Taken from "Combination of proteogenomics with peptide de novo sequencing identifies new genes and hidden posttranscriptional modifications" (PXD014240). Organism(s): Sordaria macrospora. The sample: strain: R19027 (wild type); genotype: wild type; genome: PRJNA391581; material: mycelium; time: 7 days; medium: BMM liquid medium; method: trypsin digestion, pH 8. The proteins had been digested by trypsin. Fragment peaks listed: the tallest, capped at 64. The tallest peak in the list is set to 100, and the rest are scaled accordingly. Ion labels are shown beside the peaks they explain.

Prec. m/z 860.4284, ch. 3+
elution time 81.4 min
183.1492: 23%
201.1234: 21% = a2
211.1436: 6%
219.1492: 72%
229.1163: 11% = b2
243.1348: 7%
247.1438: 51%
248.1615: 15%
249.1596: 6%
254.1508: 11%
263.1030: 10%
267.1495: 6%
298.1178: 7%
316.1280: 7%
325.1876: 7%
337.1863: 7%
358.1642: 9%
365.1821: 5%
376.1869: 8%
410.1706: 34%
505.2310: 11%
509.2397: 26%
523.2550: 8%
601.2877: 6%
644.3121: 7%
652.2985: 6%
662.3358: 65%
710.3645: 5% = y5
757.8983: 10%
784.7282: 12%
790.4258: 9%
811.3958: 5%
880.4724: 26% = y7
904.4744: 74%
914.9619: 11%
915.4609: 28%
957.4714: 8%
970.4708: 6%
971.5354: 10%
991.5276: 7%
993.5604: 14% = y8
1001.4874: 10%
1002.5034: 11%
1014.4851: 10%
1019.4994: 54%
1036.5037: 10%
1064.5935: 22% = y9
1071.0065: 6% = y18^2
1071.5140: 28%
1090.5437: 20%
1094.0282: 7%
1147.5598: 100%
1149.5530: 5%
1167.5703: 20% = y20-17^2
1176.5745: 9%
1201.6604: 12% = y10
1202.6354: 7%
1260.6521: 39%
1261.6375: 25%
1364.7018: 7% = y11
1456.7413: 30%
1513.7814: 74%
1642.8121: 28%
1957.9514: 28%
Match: DLPINNSTMTQYHAIGLLYQMR
Est. probability: 90%
Other possibilities: nothing close
Modified residues: none; Chemical formula: C113H179N31O34S2; Theoretical neutral mass: 2578.2672 Da; Mass error: -1.5 ppm; Cleavages seen: 8 of 21; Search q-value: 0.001; Source protein: Coatomer subunit gamma (SMACR_05435, A0A8S8ZPL8); Protein positions: 200-221; Species: Sordaria macrospora; Precursor neutral mass: 2578.263 Da
Further peaks fit a co-eluting peptide: VFFDIEWEGPVLGANNKPTSETK (3+), giving 247.1438 b2; 248.1615 y2; 509.2397 b4; 662.3358 y6; 790.4258 y7; 904.4744 y8